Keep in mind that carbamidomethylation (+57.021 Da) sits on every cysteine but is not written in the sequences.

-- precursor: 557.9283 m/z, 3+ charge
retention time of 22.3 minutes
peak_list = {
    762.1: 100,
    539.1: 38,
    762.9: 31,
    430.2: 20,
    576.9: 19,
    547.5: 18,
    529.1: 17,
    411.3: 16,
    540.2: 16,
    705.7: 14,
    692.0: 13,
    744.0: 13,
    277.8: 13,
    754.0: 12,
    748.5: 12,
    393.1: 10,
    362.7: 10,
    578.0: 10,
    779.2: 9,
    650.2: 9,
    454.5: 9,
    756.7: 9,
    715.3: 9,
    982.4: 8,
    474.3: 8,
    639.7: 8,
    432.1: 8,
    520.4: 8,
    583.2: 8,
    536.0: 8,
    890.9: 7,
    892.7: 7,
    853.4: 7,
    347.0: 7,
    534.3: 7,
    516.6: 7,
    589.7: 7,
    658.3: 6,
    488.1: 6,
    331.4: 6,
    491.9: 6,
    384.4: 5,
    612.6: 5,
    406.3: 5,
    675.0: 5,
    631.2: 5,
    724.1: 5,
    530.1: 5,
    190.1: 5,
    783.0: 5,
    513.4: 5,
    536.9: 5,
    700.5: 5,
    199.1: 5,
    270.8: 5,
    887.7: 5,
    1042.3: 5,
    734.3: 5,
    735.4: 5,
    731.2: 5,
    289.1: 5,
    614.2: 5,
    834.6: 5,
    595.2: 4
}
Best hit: IKSDM[+15.9949]IDEFM[+15.9949]PKGE [98%]
PTMs: oxidation on M5 and oxidation on M10; Calculated mass: 1670.7532 Da; Intensity explained: 14%; Bond coverage: 4 of 13; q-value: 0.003; Source protein: V-type ATP synthase beta chain (atpB, A0A2T5IRH0)
Fragment annotation: [(539.1, "b9-H2O²⁺"), (430.2, "y4"), (754.0, "b13-H2O²⁺"), (362.7, "y6²⁺"), (853.4, "y7"), (734.3, "b12²⁺")]

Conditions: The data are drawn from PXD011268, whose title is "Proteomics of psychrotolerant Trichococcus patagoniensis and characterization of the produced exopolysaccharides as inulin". Sample source (organism): Trichococcus patagoniensis. Recorded for this sample: strain: DSM 18806T; material: cells; treatment: growth at 0 °C; extract: French press lysate, in-gel tryptic digest; fraction: gel slice b. Protease used: trypsin. Peptides were fragmented with CID and the spectra were recorded on LTQ Orbitrap. MS2 resolution: low (0.5 m/z tolerance).